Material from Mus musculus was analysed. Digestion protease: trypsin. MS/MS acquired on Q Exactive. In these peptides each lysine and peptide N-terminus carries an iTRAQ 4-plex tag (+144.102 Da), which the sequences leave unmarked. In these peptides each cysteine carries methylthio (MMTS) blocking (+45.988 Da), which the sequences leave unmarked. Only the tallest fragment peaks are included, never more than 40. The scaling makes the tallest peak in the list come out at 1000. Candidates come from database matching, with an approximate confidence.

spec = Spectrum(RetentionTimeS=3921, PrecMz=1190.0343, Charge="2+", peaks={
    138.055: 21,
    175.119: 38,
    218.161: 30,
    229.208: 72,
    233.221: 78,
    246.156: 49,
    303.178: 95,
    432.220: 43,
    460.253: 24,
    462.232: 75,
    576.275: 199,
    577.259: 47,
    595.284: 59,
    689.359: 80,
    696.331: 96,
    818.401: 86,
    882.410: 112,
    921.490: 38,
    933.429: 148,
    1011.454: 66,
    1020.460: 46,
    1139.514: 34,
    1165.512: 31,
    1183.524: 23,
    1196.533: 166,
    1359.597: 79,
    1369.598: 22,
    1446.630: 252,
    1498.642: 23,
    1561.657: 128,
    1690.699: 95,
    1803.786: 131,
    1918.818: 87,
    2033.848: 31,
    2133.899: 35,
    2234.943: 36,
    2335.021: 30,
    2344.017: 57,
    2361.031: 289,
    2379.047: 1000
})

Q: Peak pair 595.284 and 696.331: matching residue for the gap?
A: Delta = 101.047; match: threonine (T) (residue mass 101.048).

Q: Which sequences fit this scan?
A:
* TTNDLEDSYGQEWTYEQR (very strong)

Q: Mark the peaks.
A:
ion	m/z
p	2379.047
y_11	1446.630
b_4	576.275
y_9	1196.533
b_7	933.429
y_14	1803.786
y_12	1561.657
y_6	882.410
y_5	696.331
y_2	303.178
y_13	1690.699
y_15	1918.818
b_6	818.401
b_5	689.359
y_10	1359.597
y_7	1011.454
y_4	595.284
b_1	246.156
b_8	1020.460
y_3	432.220
y_1	175.119
y_17	2133.899
y_8	1139.514
b_9-H2O	1165.512
a_1	218.161
b_9	1183.524

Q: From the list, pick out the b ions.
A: b1, b4, b5, b6, b7, b8 and b9.